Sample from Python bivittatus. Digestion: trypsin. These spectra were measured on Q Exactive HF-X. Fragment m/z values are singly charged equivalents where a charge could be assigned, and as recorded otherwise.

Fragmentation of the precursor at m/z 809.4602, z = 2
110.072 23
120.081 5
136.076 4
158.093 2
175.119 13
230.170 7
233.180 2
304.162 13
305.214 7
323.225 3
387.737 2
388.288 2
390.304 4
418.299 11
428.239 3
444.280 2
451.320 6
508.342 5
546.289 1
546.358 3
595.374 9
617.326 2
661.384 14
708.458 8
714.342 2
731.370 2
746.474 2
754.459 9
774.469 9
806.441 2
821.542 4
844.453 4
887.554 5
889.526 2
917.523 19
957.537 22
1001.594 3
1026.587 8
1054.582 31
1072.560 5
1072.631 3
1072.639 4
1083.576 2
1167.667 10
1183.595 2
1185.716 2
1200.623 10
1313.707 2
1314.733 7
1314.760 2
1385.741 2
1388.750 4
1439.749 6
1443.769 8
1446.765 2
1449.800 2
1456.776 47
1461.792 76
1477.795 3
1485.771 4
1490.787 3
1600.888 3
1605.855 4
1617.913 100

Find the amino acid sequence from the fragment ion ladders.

Precursor m/z = 809.4602, charge = 2+, neutral mass = 1616.906 Da.

y ladder, read from the C-terminal end, beginning with water plus a proton (19.018):
y1 175.119: +156.101 = R
y2 304.162: +129.043 = E
y4 546.289: +242.127 = possibly E + L/I (order not shown)
y5 617.326: +71.037 = A
y6 731.370: +114.044 = N
y7 844.453: +113.083 = L/I
y8 957.537: +113.084 = L/I
y9 1072.560: +115.023 = D
y10 1200.623: +128.063 = Q
Subtracting the last y ion from MH+: 417.29 = L/I with the terminal +304.21

Starting from a proton (1.007), the b series reads from the N-terminus:
b1 418.299: +417.292 = L/I with the terminal +304.21
b2 546.358: +128.059 = Q
b3 661.384: +115.026 = D
b4 774.469: +113.085 = L/I
b5 887.554: +113.085 = L/I
b6 1001.594: +114.040 = N
b7 1072.631: +71.037 = A
b8 1185.716: +113.085 = L/I
b9 1314.760: +129.044 = E
Last b -> MH+ - H2O (whole peptide): 285.14 = possibly E + R, or V + W (order not shown)

The spectrum is assigned to (tmtpro)-LQDIINALEER, calculated mass 1616.906 Da. Note that the steps do not separate L from I.

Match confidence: 99%
Peak assignments: 175.119 y1 | 304.162 y2 | 546.289 y4 | 617.326 y5 | 731.370 y6 | 844.453 y7 | 957.537 y8 | 1072.560 y9 | 1200.623 y10 | 418.299 b1 | 546.358 b2 | 661.384 b3 | 774.469 b4 | 887.554 b5 | 1001.594 b6 | 1072.631 b7 | 1185.716 b8 | 1314.760 b9 | 158.093 y1-17 | 714.342 y6-17 | 1183.595 y10-17 | 390.304 a1 | 746.474 a4 | 1617.913 precursor | 305.214 intact tag